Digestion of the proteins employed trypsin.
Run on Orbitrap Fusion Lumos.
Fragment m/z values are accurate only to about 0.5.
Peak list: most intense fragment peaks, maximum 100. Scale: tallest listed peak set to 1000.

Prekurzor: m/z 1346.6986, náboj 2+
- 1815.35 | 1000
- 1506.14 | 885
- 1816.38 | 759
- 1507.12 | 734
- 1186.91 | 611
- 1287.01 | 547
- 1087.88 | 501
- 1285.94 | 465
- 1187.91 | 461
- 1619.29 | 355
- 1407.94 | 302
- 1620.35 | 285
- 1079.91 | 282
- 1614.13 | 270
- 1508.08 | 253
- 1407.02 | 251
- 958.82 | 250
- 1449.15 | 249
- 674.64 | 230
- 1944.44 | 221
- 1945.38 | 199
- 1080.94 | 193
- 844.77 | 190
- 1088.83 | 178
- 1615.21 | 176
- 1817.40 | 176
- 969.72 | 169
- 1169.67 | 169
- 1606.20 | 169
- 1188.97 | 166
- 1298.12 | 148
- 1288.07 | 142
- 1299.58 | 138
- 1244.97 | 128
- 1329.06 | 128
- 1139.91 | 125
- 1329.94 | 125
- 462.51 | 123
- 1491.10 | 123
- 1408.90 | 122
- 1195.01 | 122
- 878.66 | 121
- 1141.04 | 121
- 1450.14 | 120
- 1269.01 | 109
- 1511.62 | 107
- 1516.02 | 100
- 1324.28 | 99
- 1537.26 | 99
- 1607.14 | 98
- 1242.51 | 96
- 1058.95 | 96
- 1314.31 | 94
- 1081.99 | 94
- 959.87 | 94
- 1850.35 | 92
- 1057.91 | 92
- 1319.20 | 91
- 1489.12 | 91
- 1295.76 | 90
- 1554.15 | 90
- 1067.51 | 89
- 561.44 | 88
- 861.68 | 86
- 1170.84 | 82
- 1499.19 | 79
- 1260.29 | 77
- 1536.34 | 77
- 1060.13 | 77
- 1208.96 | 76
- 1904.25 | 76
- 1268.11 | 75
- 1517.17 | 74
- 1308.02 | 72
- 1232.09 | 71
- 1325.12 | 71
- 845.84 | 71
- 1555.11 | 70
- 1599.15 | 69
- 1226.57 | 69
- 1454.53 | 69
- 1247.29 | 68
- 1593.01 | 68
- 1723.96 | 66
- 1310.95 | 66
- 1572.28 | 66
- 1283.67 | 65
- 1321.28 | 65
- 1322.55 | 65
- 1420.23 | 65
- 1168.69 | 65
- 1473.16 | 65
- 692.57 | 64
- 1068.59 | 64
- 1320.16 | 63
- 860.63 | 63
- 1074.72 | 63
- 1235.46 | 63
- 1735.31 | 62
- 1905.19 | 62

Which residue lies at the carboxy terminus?
The residue is arginine (R).

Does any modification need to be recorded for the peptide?
Nope.

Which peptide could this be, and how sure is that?
#1 YNAADVDEPVLGYVVENGILVSSLR: 99%

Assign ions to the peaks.
y(4)+ (462.51), y(5)+ (561.44), y(6)+ (674.64), y(8)+ (844.77), y(9)+ (958.82), y(10)+ (1087.88), y(11)+ (1186.91), y(12)+ (1285.94), y(13)+ (1449.15), y(14)+ (1506.14), y(15)+ (1619.29), y(17)+ (1815.35), y(18)+ (1944.44), y(20)++ (1079.91), b(8)+ (878.66), b(10)+ (1074.72), b(12)+ (1244.97), b(13)+ (1407.94), b(15)+ (1606.20), b(16)+ (1735.31), y(12)-H2O+ (1268.11), y(12)-NH3+ (1269.01), b(8)-H2O+ (860.63), b(8)-NH3+ (861.68), b(10)-NH3+ (1057.91), y(14)-NH3+ or b(14)-H2O+ (1489.12), y(8)+ isotope (845.84), y(9)+ isotope (959.87), y(10)+ isotope (1088.83), b(13)+ isotope (1408.90), y(13)+ isotope (1450.14), y(14)+ isotope (1507.12), b(15)+ isotope (1607.14), y(15)+ isotope (1620.35), y(17)+ isotope (1816.38), y(18)+ isotope (1945.38)